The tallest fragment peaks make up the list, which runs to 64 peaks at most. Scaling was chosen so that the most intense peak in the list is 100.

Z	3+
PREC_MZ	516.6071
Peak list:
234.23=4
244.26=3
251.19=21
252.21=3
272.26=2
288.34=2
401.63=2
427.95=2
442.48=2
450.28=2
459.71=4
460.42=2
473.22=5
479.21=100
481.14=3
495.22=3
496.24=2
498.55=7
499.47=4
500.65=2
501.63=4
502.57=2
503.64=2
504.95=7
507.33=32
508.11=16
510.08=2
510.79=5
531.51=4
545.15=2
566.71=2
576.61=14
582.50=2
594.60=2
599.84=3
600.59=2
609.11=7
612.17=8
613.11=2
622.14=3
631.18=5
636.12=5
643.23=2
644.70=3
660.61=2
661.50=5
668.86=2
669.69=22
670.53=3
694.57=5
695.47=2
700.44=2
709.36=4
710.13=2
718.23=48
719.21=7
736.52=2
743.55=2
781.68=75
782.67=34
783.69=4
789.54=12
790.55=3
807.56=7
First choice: IPDAPGAEEHALTVK
Probability correct: 98%
Elemental formula: C68H110N18O23 | Precursor mass error: +0.2 ppm | Intensity explained: 35% | Bonds covered: 4 of 14 | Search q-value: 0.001 | Residues the ladder does not order: P5-K15
Annotated peaks:
mz,ion
479.21,y14+++
576.61,y11++
612.17,y12++
669.69,y13++
718.23,y14++

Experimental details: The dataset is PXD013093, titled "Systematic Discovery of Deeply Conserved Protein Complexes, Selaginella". The specimen is from Selaginella moellendorffii. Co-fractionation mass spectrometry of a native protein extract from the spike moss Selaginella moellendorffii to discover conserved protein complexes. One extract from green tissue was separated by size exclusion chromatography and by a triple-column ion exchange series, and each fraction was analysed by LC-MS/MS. Sample details: run type: fraction series; material: green tissue; extract: native protein extract, size exclusion chromatography; fraction: SEC fraction 20. The digest was prepared with trypsin. Instrument used: Orbitrap Fusion Lumos. Fragment masses are of low resolution, good to about 0.5 m/z.